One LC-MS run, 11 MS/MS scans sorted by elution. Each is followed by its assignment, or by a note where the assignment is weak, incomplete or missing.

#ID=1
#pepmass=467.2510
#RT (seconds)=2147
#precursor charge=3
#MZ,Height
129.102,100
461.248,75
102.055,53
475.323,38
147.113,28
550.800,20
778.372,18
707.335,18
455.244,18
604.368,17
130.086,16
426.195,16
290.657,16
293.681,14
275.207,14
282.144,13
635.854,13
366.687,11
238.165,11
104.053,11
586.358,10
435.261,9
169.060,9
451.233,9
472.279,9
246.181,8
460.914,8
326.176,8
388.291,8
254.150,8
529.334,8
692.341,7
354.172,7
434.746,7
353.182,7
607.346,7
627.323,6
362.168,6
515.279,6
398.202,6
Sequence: EGLAKD[-18.0106]EAESLKK [0.60]; else EGLAKDE[-18.0106]AESLKK [0.30]
Precursor neutral mass: 1398.731 Da
Peaks accounted for under the best match:
| m/z | ion |
|---|---|
| 102.055 | a1 |
| 129.102 | y1-H2O |
| 130.086 | y1-NH3 |
| 147.113 | y1 |
| 169.060 | b2-H2O |
| 238.165 | y4(2+) |
| 275.207 | y2 |
| 282.144 | b3-H2O |
| 293.681 | y5-H2O(2+) |
| 353.182 | b4-H2O |
| 354.172 | b7-H2O(2+) |
| 388.291 | y3 |
| 426.195 | int(AKD[-18.0106]E) |
| 451.233 | y8(2+) |
| 461.248 | precursor-H2O(3+) |
| 475.323 | y4 |
| 515.279 | y9(2+) |
| 550.800 | y10(2+) |
| 586.358 | y5-H2O |
| 604.368 | y5 |
| 607.346 | y11(2+) |
| 627.323 | b12(2+) |
| 635.854 | y12(2+) |
| 707.335 | b7-H2O |
| 778.372 | b8-H2O |

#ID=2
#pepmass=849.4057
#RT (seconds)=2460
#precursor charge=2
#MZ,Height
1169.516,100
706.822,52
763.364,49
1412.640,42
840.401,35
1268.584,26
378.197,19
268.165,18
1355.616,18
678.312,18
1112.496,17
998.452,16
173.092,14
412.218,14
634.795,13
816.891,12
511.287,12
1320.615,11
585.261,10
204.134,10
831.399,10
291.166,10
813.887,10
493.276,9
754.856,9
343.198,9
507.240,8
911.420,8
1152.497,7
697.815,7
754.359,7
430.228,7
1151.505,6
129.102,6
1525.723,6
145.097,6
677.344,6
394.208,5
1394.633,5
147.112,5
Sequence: ATIGSVGNSD[-18.0106]HGLESSGK [0.80]; else ATIGSVGNS[-18.0106]DHGLESSGK [0.05]
Precursor neutral mass: 1696.797 Da
Peaks accounted for under the best match:
| m/z | ion |
|---|---|
| 129.102 | y1-H2O |
| 145.097 | a2 |
| 147.112 | y1 |
| 173.092 | b2 |
| 204.134 | y2 |
| 268.165 | b3-H2O |
| 291.166 | y3 |
| 343.198 | b4 |
| 378.197 | y4 |
| 412.218 | b5-H2O |
| 430.228 | b5 |
| 507.240 | y5 |
| 511.287 | b6-H2O |
| 585.261 | y12(2+) |
| 634.795 | y13(2+) |
| 677.344 | y7 |
| 678.312 | y14(2+) |
| 697.815 | y15-H2O(2+) |
| 706.822 | y15(2+) |
| 754.359 | y16-H2O(2+) |
| 754.856 | y16-NH3(2+) |
| 763.364 | y16(2+) |
| 813.887 | y17(2+) |
| 840.401 | precursor-H2O(2+) |
| 911.420 | y9 |
| 998.452 | y10 |
| 1112.496 | y11 |
| 1151.505 | y12-H2O |
| 1152.497 | y12-NH3 |
| 1169.516 | y12 |
| 1268.584 | y13 |
| 1320.615 | b14 |
| 1355.616 | y14 |
| 1394.633 | y15-H2O |
| 1412.640 | y15 |
| 1525.723 | y16 |

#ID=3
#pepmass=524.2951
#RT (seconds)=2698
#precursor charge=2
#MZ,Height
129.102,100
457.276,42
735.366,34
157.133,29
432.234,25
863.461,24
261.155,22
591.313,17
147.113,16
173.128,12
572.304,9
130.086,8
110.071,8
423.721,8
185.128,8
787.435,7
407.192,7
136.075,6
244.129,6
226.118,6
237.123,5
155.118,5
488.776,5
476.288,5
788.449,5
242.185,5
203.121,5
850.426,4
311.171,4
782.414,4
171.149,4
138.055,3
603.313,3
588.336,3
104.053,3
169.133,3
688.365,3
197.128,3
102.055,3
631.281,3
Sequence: ALKYDPVNK [0.99]
Elemental formula: C48H78N12O14; Precursor neutral mass: 1046.576 Da
Peaks accounted for:
| m/z | ion |
|---|---|
| 129.102 | y1-H2O |
| 130.086 | y1-NH3 |
| 136.075 | immonium Y |
| 147.113 | y1 |
| 157.133 | a2 |
| 169.133 | int(PV-CO) |
| 185.128 | b2 |
| 197.128 | int(PV) |
| 242.185 | int(LK) |
| 244.129 | y2-NH3 |
| 261.155 | y2 |
| 311.171 | int(PVN) |
| 407.192 | int(KYD) |
| 423.721 | y7-NH3(2+) |
| 432.234 | y7(2+) |
| 457.276 | y4 |
| 476.288 | b4 |
| 488.776 | y8(2+) |
| 572.304 | y5 |
| 591.313 | b5 |
| 688.365 | b6 |
| 735.366 | y6 |
| 787.435 | b7 |
| 863.461 | y7 |

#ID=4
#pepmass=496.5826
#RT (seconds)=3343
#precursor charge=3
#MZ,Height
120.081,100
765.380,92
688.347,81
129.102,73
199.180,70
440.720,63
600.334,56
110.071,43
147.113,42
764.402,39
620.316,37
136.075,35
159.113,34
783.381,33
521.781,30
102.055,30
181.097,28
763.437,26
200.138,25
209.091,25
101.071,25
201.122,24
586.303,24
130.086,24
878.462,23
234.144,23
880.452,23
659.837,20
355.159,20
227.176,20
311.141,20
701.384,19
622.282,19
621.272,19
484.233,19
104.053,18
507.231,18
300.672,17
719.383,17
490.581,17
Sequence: QPEFHFTPEQVK via the M+1 peak [0.85]
Elemental formula: C69H99N17O20; Precursor neutral mass: 1486.726 Da (M+1 peak)
Peaks accounted for:
| m/z | ion |
|---|---|
| 101.071 | a1 |
| 102.055 | immonium E |
| 110.071 | immonium H |
| 120.081 | immonium F |
| 129.102 | y1-H2O |
| 130.086 | y1-NH3 |
| 147.113 | y1 |
| 209.091 | b2-NH3 |
| 300.672 | y5(2+) |
| 311.141 | b5-H2O(2+) |
| 355.159 | b3 |
| 490.581 | precursor-NH3(3+) |
| 600.334 | y5 |
| 621.272 | b10(2+) |
| 701.384 | y6 |

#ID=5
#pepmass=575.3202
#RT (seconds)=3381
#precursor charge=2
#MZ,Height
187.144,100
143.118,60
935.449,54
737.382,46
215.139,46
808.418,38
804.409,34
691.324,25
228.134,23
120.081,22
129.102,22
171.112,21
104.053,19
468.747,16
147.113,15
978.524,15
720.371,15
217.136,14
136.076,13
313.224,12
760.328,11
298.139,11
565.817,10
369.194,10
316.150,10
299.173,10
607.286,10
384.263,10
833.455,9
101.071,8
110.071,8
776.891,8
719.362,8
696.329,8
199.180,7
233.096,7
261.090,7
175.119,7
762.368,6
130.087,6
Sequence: GLGIAPAYSATK via the M+1 peak [0.90]
Elemental formula: C52H85N13O16; Precursor neutral mass: 1148.626 Da (M+1 peak)
Peaks accounted for:
| m/z | ion |
|---|---|
| 129.102 | y1-H2O |
| 130.087 | y1-NH3 |
| 136.076 | immonium Y |
| 143.118 | a2 |
| 147.113 | y1 |
| 171.112 | b2 |
| 228.134 | b3 |
| 369.194 | y7(2+) |
| 565.817 | precursor-H2O(2+) |
| 737.382 | y7 |
| 808.418 | y8 |
| 978.524 | y10 |

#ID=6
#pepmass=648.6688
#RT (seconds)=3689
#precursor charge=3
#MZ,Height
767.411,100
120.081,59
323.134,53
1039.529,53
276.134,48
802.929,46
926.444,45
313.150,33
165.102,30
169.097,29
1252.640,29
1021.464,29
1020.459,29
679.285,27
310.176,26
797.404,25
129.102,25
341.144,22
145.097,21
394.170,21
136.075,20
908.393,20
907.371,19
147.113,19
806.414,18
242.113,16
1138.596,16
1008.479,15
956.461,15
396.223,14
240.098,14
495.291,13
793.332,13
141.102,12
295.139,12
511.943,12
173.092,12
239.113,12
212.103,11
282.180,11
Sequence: ANAT[-18.0106]APAINVLETEKEYK [0.75]
Precursor neutral mass: 1942.985 Da
Peaks accounted for:
| m/z | ion |
|---|---|
| 129.102 | y1-H2O |
| 136.075 | immonium Y |
| 141.102 | int(AP-CO) |
| 147.113 | y1 |
| 169.097 | int(AP) |
| 239.113 | b3-H2O |
| 240.098 | b3-NH3 |
| 282.180 | int(PAI) |
| 310.176 | y2 |
| 323.134 | b4-NH3 |
| 394.170 | b5-NH3 |
| 396.223 | int(PAIN) |
| 495.291 | int(PAINV) |
| 767.411 | y13(2+) |
| 797.404 | y6 |
| 802.929 | y14(2+) |
| 806.414 | b9 |
| 926.444 | y7 |
| 1039.529 | y8 |
| 1138.596 | y9 |
| 1252.640 | y10 |

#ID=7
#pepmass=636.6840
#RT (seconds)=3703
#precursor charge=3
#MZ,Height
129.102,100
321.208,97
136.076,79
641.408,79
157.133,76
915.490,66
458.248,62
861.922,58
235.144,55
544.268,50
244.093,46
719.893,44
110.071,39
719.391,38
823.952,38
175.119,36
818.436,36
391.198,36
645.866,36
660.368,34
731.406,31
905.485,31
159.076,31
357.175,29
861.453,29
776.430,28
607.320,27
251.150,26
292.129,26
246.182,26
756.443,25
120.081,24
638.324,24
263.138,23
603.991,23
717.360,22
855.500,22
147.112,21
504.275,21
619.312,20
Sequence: DAGLLHISGKPSAGVSLER via the M+1 peak [0.99]
Elemental formula: C82H139N25O27; Precursor neutral mass: 1907.030 Da (M+1 peak)
Peaks accounted for:
| m/z | ion |
|---|---|
| 110.071 | immonium H |
| 159.076 | a2 |
| 175.119 | y1 |
| 244.093 | b3 |
| 357.175 | b4 |
| 458.248 | y9(2+) |
| 504.275 | y4 |
| 607.320 | b6 |
| 660.368 | y6 |
| 719.391 | y14(2+) |
| 719.893 | y14(2+) isotope |
| 731.406 | y7 |
| 818.436 | y8 |
| 915.490 | y9 |

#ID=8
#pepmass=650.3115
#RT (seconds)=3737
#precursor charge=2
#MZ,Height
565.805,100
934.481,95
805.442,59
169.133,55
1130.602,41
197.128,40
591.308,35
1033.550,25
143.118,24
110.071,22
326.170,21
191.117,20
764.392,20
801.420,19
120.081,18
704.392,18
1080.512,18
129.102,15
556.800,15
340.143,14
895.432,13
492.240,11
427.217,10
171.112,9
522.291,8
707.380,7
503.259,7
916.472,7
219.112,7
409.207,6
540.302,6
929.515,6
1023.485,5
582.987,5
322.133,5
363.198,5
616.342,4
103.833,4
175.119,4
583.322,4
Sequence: AFGGAMGGFTTGPK via the M+1 peak [0.90]
Elemental formula: C58H87N15O17S; Precursor neutral mass: 1298.608 Da (M+1 peak)
Peaks accounted for:
| m/z | ion |
|---|---|
| 120.081 | immonium F |
| 129.102 | y1-H2O |
| 191.117 | a2 |
| 219.112 | b2 |
| 764.392 | y8 |
| 895.432 | y9 |
| 1023.485 | y11 |
| 1080.512 | y12 |

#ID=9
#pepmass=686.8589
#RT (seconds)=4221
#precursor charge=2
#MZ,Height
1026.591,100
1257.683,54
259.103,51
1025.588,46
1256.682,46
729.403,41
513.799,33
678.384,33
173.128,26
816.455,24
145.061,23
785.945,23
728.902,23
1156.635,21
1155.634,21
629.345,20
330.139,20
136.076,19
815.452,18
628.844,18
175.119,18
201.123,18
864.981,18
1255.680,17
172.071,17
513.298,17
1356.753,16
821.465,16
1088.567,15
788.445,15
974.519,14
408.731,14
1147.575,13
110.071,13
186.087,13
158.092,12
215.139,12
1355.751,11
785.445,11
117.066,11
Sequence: KAALERAEAEER [0.25]; else NGLNWGN[+0.9840]TIVAGR [0.05]
Precursor neutral mass: 1371.703 Da
Peaks accounted for under the best match:
| m/z | ion |
|---|---|
| 158.092 | y1-NH3 |
| 175.119 | y1 |
| 513.298 | b5 |

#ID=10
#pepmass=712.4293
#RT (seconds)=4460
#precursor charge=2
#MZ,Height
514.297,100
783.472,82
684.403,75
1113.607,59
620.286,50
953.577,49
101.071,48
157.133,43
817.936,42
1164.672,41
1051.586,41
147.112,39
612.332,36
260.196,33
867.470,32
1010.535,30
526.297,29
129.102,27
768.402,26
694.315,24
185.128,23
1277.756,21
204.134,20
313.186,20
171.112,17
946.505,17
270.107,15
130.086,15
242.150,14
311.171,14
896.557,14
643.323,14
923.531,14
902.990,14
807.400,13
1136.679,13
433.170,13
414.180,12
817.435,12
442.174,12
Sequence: TGDVLRPALQIIK [0.65]
Precursor neutral mass: 1422.844 Da
Peaks accounted for:
| m/z | ion |
|---|---|
| 101.071 | immonium Q |
| 129.102 | y1-H2O |
| 130.086 | y1-NH3 |
| 147.112 | y1 |
| 260.196 | y2 |
| 526.297 | b10(2+) |
| 923.531 | b9 |
| 1051.586 | b10 |
| 1136.679 | a11 |
| 1164.672 | b11 |
| 1277.756 | b12 |

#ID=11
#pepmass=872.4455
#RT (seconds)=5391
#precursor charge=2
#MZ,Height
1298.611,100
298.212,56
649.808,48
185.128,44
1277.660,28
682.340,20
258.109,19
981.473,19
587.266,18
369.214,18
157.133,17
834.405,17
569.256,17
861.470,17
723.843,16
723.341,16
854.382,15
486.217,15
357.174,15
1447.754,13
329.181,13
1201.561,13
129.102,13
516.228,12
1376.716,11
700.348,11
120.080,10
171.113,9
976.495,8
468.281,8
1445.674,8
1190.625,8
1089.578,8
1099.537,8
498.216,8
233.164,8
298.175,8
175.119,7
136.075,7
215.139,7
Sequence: AILFPGYFGNSTVNSR via the M+1 peak [0.90]
Elemental formula: C80H119N21O23; Precursor neutral mass: 1742.876 Da (M+1 peak)
Peaks accounted for:
| m/z | ion |
|---|---|
| 120.080 | immonium F |
| 136.075 | immonium Y |
| 157.133 | a2 |
| 175.119 | y1 |
| 185.128 | b2 |
| 298.212 | b3 |
| 649.808 | y12(2+) |
| 723.341 | y13(2+) |
| 723.843 | y13(2+) isotope |
| 834.405 | y8 |
| 981.473 | y9 |
| 1201.561 | y11 |
| 1298.611 | y12 |
| 1445.674 | y13 |

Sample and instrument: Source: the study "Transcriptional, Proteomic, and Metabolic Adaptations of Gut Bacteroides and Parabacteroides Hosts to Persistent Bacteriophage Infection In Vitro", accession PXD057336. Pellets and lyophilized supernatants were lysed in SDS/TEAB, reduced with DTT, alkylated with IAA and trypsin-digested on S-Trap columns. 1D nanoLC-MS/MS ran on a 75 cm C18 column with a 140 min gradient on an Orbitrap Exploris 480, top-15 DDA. The sample was digested using trypsin. The spectra come from Orbitrap Exploris 480, and fragmentation was by HCD.